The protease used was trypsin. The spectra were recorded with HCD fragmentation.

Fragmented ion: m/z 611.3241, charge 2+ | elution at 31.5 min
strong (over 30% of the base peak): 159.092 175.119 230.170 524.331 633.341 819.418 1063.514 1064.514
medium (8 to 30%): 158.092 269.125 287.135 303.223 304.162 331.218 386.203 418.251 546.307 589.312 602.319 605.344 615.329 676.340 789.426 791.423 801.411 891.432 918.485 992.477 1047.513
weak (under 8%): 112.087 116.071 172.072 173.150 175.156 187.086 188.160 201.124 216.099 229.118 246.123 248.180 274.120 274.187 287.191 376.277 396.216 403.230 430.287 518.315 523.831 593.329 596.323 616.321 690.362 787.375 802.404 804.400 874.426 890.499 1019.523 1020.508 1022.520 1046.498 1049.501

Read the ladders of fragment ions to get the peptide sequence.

The precursor's neutral mass is 1220.634 Da, given m/z 611.3241 and charge 2+.

Starting from water plus a proton (19.018), the y series reads from the C-terminus:
y1 175.119: +156.101 = R
y2 304.162: +129.043 = E
y3 403.230: +99.068 = V
y4 589.312: +186.082 = W
y5 676.340: +87.028 = S
y6 804.400: +128.060 = Q
y7 891.432: +87.032 = S
From: last y ion; to: whole peptide (MH+); difference: 330.21 = T with the terminal +229.16

Stepping through the b ions from the N-terminus, beginning from a proton (1.007):
b1 331.218: +330.211 = T with the terminal +229.16
b2 418.251: +87.033 = S
b3 546.307: +128.056 = Q
b4 633.341: +87.034 = S
b5 819.418: +186.077 = W
b6 918.485: +99.067 = V
Mass difference, last b ion to MH+ minus H2O: 285.15 = a gap (could be E + R, or V + W, in either order)

Spectrum assigned to [+229.1629]-TSQSWVER (calc. 1220.635 Da).

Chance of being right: 99%
Peak assignments: 112.087 immonium R-NH3; 158.092 y1-NH3; 159.092 immonium W; 175.119 y1; 201.124 internal VE-CO; 216.099 internal SQ; 229.118 internal VE; 230.170 intact tag; 246.123 internal SW-CO; 274.120 internal SW; 287.135 y2-NH3; 303.223 a1; 304.162 y2; 331.218 b1; 386.203 y3-NH3; 403.230 y3; 418.251 b2; 518.315 a3; 546.307 b3; 589.312 y4; 602.319 precursor-H2O++; 605.344 a4; 615.329 b4-H2O; 616.321 b4-NH3; 633.341 b4; 676.340 y5; 787.375 y6-NH3; 791.423 a5; 801.411 b5-H2O; 804.400 y6; 819.418 b5; 890.499 a6; 891.432 y7; 918.485 b6